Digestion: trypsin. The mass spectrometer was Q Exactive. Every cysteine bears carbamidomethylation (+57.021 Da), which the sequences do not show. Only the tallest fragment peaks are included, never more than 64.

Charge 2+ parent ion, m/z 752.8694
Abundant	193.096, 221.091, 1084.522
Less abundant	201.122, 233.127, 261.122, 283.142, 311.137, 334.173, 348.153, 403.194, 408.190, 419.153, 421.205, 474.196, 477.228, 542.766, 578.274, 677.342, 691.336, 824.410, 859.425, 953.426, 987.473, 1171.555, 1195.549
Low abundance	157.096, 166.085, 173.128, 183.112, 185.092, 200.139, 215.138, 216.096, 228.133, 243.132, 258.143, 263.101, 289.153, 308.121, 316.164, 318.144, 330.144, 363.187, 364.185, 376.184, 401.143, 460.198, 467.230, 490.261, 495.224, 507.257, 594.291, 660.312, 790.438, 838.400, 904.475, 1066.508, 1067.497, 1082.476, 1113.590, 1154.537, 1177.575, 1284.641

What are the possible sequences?
GYLSPYFVTNSEK (confidence 99%)

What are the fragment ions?
internal SP-CO 157.096; internal LS-CO 173.128; internal LS-H2O 183.112; internal SP 185.092; a2 193.096; internal LS 201.122; internal TN 216.096; b2 221.091; internal PY-CO 233.127; y2-H2O 258.143; internal PY 261.122; internal YF-CO 283.142; internal YF 311.137; b3-H2O 316.164; internal SPY-H2O 330.144; b3 334.173; internal SPY 348.153; y3 363.187; internal YLS 364.185; b4-H2O 403.194; internal PYF 408.190; b4 421.205; y4-NH3 460.198; y4 477.228; internal SPYF 495.224; internal PYFV 507.257; y9++ 542.766; y5 578.274; y6-NH3 660.312; y6 677.342; y7 824.410; y8 987.473; y9-H2O 1066.508; y9-NH3 1067.497; y9 1084.522; y10-NH3 1154.537; y10 1171.555; y11 1284.641

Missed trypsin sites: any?
No.

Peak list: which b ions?
b2, b3 and b4.